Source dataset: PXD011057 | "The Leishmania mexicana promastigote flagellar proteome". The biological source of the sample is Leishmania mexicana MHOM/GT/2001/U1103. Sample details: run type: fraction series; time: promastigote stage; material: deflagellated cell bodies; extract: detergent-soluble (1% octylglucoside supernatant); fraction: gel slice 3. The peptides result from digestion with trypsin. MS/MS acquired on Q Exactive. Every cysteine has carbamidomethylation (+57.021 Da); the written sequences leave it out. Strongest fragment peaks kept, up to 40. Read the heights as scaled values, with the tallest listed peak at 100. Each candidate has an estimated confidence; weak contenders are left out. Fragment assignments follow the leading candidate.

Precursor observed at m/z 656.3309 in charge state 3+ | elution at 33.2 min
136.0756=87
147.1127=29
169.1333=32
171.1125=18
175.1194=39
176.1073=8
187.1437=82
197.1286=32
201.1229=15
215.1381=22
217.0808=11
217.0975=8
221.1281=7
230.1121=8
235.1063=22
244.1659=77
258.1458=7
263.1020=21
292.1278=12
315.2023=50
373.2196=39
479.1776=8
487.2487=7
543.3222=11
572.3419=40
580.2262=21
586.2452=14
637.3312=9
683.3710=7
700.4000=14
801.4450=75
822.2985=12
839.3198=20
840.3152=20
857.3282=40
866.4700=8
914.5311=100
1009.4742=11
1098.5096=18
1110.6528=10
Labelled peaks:
ion	m/z
y1+	147.1127
y2+	244.1659
y3+	315.2023
y6+	572.3419
y7+	700.4000
y8+	801.4450
y9+	914.5311
y11+	1110.6528
b2+	263.1020
b4+	479.1776
b5+	580.2262
b7+	857.3282
y7-NH3+	683.3710
b7-H2O+	839.3198
a2+	235.1063
internal-PV-CO	169.1333
internal-GI	171.1125
internal-IT-CO	187.1437
internal-PV	197.1286
internal-IT	215.1381
internal-DT	217.0808
internal-TQ	230.1121
internal-SGI	258.1458
Y immonium	136.0756
What it could be:
#1 FDTDTYNPVITQSGIAPK, 0.99
Elemental formula: C88H135N21O30
Precursor mass error: +1.3 ppm
Explained intensity: 78%
Bond coverage: 11 of 17
Organism: Leishmania mexicana